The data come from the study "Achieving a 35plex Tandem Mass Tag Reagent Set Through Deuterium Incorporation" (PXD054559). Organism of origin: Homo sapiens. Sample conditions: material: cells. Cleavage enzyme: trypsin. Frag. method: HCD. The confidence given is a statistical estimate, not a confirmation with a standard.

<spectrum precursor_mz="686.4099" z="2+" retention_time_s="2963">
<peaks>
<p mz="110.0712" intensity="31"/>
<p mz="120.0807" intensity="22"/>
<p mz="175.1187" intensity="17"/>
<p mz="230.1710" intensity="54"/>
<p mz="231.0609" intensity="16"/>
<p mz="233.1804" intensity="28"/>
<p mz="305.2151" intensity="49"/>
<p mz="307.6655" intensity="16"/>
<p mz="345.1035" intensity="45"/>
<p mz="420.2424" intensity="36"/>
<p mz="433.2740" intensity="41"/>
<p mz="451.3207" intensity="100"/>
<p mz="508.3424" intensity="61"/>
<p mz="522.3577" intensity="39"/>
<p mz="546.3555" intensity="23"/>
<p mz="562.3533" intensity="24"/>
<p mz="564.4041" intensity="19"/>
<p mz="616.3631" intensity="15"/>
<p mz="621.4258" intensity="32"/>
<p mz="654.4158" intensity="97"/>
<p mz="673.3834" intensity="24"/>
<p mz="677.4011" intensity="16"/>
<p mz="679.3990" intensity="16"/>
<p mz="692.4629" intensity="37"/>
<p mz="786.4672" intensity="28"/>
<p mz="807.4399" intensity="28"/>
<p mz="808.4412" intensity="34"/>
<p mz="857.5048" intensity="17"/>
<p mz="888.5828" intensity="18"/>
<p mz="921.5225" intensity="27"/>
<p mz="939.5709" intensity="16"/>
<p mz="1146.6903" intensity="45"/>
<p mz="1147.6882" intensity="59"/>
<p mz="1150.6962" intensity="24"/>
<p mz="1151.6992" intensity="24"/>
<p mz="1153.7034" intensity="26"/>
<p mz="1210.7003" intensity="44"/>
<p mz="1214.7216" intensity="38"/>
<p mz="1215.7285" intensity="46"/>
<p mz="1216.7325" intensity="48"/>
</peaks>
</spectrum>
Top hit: (tmtpro)-DM(ox)IGIAK(tmtpro)
Estimated probability: 0.98
Mods: a TMTpro tag on the N-terminus, oxidation on M2 and a TMTpro tag on K7 | Formula: C48[13C]14H108N10[15N]4O17S | Share of listed intensity explained: 35% | Cleavages seen: 4 of 6 | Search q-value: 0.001 | Protein match: ATP-dependent RNA helicase DDX42 (DDX42, Q86XP3) | Stretches of unproven order: M2-I3, G4-I5
Peaks accounted for:
451.3207 y1
654.4158 precursor-64^2
305.2151 intact tag
522.3577 y2
692.4629 y4
420.2424 b1
786.4672 b5-64
673.3834 b4-64
888.5828 y6-64
857.5048 b6-64
677.4011 precursor-18^2
616.3631 b3-64